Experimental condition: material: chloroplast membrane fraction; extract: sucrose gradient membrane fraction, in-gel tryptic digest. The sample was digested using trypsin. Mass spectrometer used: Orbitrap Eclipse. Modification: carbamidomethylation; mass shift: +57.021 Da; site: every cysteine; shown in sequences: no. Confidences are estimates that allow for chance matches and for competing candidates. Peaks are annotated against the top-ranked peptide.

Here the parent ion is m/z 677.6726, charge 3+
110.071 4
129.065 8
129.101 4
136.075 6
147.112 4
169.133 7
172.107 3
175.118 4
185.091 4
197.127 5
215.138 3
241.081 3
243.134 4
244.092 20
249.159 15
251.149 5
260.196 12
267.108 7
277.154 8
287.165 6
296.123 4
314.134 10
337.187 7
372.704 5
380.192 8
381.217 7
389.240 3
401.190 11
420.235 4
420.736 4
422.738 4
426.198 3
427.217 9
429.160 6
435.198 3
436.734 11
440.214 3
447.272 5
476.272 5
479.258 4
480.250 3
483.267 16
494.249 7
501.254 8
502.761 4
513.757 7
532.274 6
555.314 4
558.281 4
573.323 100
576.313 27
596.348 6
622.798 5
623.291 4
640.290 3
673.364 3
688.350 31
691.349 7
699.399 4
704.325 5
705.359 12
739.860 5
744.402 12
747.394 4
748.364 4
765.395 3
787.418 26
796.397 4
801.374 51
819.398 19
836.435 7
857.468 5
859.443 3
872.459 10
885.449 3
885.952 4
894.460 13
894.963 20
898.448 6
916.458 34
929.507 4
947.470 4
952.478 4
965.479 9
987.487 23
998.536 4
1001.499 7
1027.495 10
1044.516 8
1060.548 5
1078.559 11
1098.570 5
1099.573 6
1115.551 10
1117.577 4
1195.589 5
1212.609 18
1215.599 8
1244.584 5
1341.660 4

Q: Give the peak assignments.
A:
* 147.112 = y1
* 260.196 = y2
* 389.240 = y3
* 476.272 = y4
* 573.323 = y5
* 287.165 = y5++
* 688.350 = y6
* 787.418 = y7
* 1044.516 = y9
* 1212.609 = y11
* 1341.660 = y12
* 739.860 = y13++
* 796.397 = y14++
* 894.460 = y16++
* 129.065 = b2
* 244.092 = b3
* 440.214 = b5
* 819.398 = b8
* 916.458 = b9
* 987.487 = b10
* 494.249 = b10++
* 1115.551 = b11
* 558.281 = b11++
* 1244.584 = b12
* 622.798 = b12++
* 129.101 = y1-H2O
* 555.314 = y5-H2O
* 1027.495 = y9-NH3
* 513.757 = y9-H2O++
* 1195.589 = y11-NH3
* 885.449 = y16-H2O++
* 885.952 = y16-NH3++
* 898.448 = b9-H2O
* 169.133 = int. PV-CO
* 185.091 = int. PS
* 197.127 = int. PV
* 215.138 = int. EI-CO
* 243.134 = int. EI
* 251.149 = int. LH
* 267.108 = int. HE
* 296.123 = int. PSE-H2O
* 314.134 = int. PSE
* 380.192 = int. LHE
* 426.198 = int. EPAQ
* 427.217 = int. PSEI
* 429.160 = int. DPSE
* 435.198 = int. HEPA
* 447.272 = int. PVLH
* 479.258 = int. VLHE
* 576.313 = int. PVLHE
* 640.290 = int. PAQEVD
* 673.364 = int. PVLHEP
* 110.071 = immonium H
* 894.963 = y16++ 13C

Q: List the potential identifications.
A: AGDPVLHEPAQEVDPSEIK [0.99]

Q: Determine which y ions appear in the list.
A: y1, y2, y3, y4, y5, y6, y7, y9, y11, y12, y13, y14 and y16.

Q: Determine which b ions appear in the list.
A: b2, b3, b5, b8, b9, b10, b11 and b12.

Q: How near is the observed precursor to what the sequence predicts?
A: The mass error is +0.2 ppm, as the calculated m/z is 677.6725.

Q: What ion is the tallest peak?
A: Ion y5 is the peak at m/z 573.323: the last 5 residues (PSEIK), charge 1+.